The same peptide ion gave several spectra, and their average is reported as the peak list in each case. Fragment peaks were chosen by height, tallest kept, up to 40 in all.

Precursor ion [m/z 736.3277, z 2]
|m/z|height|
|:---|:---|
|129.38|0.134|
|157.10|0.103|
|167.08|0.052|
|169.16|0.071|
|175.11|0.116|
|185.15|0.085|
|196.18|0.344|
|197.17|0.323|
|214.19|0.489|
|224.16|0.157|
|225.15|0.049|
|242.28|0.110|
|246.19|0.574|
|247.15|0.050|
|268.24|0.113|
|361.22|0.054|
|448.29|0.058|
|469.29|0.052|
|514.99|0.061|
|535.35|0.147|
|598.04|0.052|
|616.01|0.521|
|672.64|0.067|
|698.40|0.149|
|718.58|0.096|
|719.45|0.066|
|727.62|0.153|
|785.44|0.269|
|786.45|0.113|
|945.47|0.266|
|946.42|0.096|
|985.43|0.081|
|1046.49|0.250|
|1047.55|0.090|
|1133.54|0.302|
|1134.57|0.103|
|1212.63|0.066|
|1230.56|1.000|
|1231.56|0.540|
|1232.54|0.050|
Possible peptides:
- QLPSTC(+57.02)SYSSDAR: 99%
Mods: carbamidomethylation on C6; Formula: C59H94N18O24S; Share of listed intensity explained: 78%
Annotation: 1230.56 is y11 | 246.19 is y2 | 1231.56 is y11 iso1 | 616.01 is y11²⁺ | 214.19 is a2 | 1133.54 is y10 | 785.44 is y7 | 945.47 is y8 | 1046.49 is y9 | 224.16 is b2-H2O | 727.62 is precursor-H2O²⁺ | 698.40 is y6 | 535.35 is y5 | 175.11 is y1 | 786.45 is y7 iso1 | 242.28 is b2 | 157.10 is y1-H2O | 1134.57 is y10 iso1 | 946.42 is y8 iso1 | 1047.55 is y9 iso1 | 672.64 is y12²⁺ | 1212.63 is y11-H2O | 514.99 is y9-H2O²⁺ | 448.29 is y4 | 361.22 is y3

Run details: Sample origin: Zea mays. The data were collected using HCD fragmentation. Fragment m/z values are accurate only to about 0.5.